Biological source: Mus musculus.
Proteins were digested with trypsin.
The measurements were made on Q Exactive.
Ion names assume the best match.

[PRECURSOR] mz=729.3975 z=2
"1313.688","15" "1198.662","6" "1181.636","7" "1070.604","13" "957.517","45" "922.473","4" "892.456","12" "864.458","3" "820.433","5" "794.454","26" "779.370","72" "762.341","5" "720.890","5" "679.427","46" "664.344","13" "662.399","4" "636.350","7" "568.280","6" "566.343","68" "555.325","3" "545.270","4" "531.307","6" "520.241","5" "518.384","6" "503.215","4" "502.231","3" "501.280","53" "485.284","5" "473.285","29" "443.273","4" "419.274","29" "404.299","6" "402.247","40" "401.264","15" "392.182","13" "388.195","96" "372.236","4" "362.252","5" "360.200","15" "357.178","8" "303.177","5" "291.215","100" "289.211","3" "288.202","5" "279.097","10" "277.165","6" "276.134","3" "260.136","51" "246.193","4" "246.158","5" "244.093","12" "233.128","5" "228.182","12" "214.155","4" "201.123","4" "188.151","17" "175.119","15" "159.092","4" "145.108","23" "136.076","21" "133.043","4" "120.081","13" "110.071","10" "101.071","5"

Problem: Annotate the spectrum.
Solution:
mz,ion
291.215,y1
419.274,y2
566.343,y3
679.427,y4
794.454,y5
957.517,y6
1070.604,y7
1198.662,y8
260.136,b1
388.195,b2
501.280,b3
664.344,b4
779.370,b5
892.456,b6
401.264,y2-H2O
402.247,y2-NH3
662.399,y4-NH3
1181.636,y8-NH3
762.341,b5-NH3
360.200,a2
473.285,a3
636.350,a4
864.458,a6
720.890,precursor-NH3²⁺
276.134,internal FQ
279.097,internal YD
392.182,internal IYD
520.241,internal QIYD
101.071,imm Q
120.081,imm F
136.076,imm Y
145.108,intact tag

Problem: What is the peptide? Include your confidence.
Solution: (itraq4)-DQIYDIFQK(itraq4) (confidence 0.99)